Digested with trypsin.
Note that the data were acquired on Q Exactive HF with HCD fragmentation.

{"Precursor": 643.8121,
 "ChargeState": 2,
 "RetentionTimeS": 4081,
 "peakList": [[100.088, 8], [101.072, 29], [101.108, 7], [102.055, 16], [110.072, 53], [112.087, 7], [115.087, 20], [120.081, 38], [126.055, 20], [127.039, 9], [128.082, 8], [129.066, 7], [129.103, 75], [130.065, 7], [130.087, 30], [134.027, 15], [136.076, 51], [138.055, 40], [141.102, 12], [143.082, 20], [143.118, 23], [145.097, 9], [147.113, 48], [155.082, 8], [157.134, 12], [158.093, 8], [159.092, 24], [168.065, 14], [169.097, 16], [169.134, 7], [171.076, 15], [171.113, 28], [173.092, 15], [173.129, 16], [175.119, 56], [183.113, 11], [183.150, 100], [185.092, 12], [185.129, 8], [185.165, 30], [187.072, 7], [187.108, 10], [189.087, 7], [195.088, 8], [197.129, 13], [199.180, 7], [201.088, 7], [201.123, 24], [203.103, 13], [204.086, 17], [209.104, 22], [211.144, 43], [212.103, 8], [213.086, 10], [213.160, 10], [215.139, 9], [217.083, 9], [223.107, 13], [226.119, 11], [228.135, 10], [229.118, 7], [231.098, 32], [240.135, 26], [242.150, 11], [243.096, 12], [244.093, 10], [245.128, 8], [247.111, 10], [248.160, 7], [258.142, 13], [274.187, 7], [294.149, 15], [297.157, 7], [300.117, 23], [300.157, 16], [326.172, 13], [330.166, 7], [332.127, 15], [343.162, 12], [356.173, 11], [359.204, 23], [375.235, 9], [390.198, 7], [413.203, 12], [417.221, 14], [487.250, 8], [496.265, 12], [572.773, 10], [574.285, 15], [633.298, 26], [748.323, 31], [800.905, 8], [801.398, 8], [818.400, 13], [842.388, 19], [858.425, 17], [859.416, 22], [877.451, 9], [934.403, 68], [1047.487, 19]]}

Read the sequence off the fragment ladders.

A neutral mass of 1285.610 Da follows from the precursor at m/z 643.8121 with charge 2+.

The y series goes from the C-terminus, and its starting value is water plus a proton (19.018):
y1 175.119: +156.101 = R
y3 417.221: +242.102 = a gap that may be N + Q (this step gives no order)
y5 633.298: +216.077 = a gap that may be D + T, or E + S (this step gives no order)
y6 748.323: +115.025 = D
y7 934.403: +186.080 = W
y8 1047.487: +113.084 = L/I
Spacing between the final y ion and MH+: 239.13 = residues left unassigned

From the N-terminus, the b series, with one proton (1.007) as its origin:
b2 143.082: +142.075 = a gap consistent with A + A
b3 240.135: +97.053 = P

What the steps support is {142.075}PLWD{216.077}{242.102}R; they leave the rest open. L stands for leucine or isoleucine, which have the same mass.

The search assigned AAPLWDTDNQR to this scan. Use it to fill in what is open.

142.075 Da is AA, whose residues add up to 142.074.
216.077 Da is TD, whose residues add up to 216.075.
242.102 Da is NQ, whose residues add up to 242.102.
Total: 1285.605 Da calculated, 1285.610 Da from the precursor.

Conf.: 99%
Assigned peaks:
| m/z | ion |
|---|---|
| 101.07 | Q immonium |
| 112.09 | R-NH3 immonium |
| 115.09 | a2 |
| 143.08 | b2 |
| 158.09 | y1-NH3 |
| 159.09 | W immonium |
| 175.12 | y1 |
| 240.14 | b3 |
| 417.22 | y3 |
| 572.77 | y9^2+ |
| 633.30 | y5 |
| 748.32 | y6 |
| 934.40 | y7 |
| 1047.49 | y8 |